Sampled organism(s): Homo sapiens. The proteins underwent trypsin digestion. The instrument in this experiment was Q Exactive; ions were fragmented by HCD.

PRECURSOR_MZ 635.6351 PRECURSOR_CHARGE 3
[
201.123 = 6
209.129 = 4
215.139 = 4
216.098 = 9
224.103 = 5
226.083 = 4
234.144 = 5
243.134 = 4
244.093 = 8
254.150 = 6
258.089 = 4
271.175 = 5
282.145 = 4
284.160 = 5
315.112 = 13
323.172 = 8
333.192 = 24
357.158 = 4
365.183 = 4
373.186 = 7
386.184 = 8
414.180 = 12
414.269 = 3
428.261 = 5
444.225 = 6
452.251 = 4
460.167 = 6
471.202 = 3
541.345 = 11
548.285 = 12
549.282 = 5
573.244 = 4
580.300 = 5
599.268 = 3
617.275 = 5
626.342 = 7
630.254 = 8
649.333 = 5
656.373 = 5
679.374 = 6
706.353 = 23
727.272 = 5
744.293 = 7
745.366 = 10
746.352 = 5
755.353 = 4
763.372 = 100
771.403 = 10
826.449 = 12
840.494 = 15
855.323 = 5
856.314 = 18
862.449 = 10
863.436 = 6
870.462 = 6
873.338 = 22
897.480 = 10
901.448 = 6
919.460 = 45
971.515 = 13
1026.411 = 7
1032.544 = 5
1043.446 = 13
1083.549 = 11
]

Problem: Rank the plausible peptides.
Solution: GPC[+57.0215]VSENELGVGGTSQWK [very strong, 99%]

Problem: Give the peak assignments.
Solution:
215.139	EL-CO internal
216.098	SQ internal
226.083	EN-H2O internal
243.134	EL internal
244.093	EN internal
258.089	PC[+57.0215] internal
315.112	b3
333.192	y2
357.158	PC[+57.0215]V internal
373.186	y7-H2O^2
386.184	a4
414.180	b4
444.225	y3-NH3
460.167	SENE internal
548.285	y4
630.254	b6
649.333	y5
706.353	y6
727.272	b7-NH3
744.293	b7
745.366	y7-H2O
746.352	y14^2
763.372	y7
855.323	b8-H2O
856.314	b8-NH3
862.449	y8
873.338	b8
901.448	y9-H2O
919.460	y9
1026.411	b10-NH3
1032.544	y10
1043.446	b10
Probable co-eluting peptide: STGEAFVQFASK/2 at m/z 636.32, with y2 234.144, y4 452.251, y6 679.374, y7 826.449, y8 897.480, y10 1083.549